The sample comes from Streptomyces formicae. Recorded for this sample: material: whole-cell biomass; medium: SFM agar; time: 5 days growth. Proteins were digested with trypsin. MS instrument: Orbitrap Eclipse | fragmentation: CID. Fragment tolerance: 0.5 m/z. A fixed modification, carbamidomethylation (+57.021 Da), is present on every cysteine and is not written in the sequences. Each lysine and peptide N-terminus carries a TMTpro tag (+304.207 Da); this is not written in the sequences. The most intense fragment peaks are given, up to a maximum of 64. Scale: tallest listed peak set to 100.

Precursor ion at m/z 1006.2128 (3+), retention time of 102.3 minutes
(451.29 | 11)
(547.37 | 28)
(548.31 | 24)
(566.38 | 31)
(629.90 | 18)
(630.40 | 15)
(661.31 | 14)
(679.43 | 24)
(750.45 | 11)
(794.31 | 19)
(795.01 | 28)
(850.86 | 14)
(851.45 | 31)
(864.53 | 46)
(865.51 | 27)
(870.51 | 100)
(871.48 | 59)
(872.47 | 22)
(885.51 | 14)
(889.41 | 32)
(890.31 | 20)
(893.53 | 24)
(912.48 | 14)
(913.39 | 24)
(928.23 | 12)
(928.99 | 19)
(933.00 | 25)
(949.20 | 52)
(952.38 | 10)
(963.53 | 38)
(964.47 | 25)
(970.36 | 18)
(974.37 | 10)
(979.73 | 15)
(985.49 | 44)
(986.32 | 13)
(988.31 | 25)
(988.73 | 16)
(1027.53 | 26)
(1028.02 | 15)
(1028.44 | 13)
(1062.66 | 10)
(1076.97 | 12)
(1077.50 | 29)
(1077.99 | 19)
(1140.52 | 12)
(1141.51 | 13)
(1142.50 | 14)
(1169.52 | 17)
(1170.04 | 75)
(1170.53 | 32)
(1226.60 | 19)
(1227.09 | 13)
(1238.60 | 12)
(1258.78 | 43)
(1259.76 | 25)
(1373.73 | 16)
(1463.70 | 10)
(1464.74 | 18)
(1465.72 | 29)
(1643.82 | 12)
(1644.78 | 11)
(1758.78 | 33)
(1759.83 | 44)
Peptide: MTFSVPAAEYELDPVVVNALDK - 99%
Mods: only the fixed ones | Formula: C125[13C]14H220N26[15N]4O41S | Mass error: +1.4 ppm | Cleavages seen: 11 of 21 | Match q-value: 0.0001 | Source protein: Citrate synthase (KY5_2891c, A0A291Q874) | Taxon: Streptomyces formicae | Precursor neutral mass: 3015.617 Da
Fragment annotation: b5 = 870.51 | b19++ = 1170.04 | b5 isotope = 871.48 | y5 = 864.53 | b13 isotope = 1759.83 | y9 = 1258.78 | y6 = 963.53 | b13 = 1758.78 | y2 = 566.38 | y5 isotope = 865.51 | b16++ = 1027.53 | y9 isotope = 1259.76 | y6 isotope = 964.47 | y3 = 679.43 | y9++ = 629.90 | y10 or a10 = 1373.73 | b9 = 1238.60 | b12 = 1643.82 | b17++ = 1076.97 | y1 = 451.29 | b12 isotope = 1644.78 | y4 = 750.45 | y7 = 1062.66